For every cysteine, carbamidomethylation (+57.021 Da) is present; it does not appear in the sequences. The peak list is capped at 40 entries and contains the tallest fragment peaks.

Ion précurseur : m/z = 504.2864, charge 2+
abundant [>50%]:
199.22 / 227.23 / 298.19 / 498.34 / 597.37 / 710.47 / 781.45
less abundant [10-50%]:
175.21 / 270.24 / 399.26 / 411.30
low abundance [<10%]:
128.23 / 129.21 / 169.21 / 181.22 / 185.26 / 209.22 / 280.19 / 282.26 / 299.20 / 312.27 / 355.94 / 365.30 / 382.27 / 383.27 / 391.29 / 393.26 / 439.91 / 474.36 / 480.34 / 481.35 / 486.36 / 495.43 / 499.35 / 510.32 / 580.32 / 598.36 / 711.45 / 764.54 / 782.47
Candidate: [+26.0157]-EAALVVSHR
Chance of being right: 0.65
Alternative assignments: anything else (0.35)
Neutral mass: 1006.558 Da
Fragment annotation:
128.23	a1
175.21	y1
199.22	a2
209.22	b2-H2O
227.23	b2
270.24	a3
280.19	b3-H2O
298.19	b3
312.27	y2
355.94	y6++
383.27	a4
391.29	y7++
393.26	b4-H2O
399.26	y3
411.30	b4
480.34	y4-H2O
481.35	y4-NH3
495.43	precursor-H2O++
498.34	y4
499.35	y4 iso1
510.32	b5
580.32	y5-NH3
597.37	y5
598.36	y5 iso1
710.47	y6
711.45	y6 iso1
764.54	y7-NH3
781.45	y7
782.47	y7 iso1

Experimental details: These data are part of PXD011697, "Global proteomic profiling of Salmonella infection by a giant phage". Species of origin: Salmonella phage SPN3US. Sample conditions: material: cells; medium: M9CA medium with glucose. The protein sample was treated with trypsin for digestion. Mass spectrometer used: Orbitrap Fusion Lumos. Fragment tolerance: 0.5 m/z.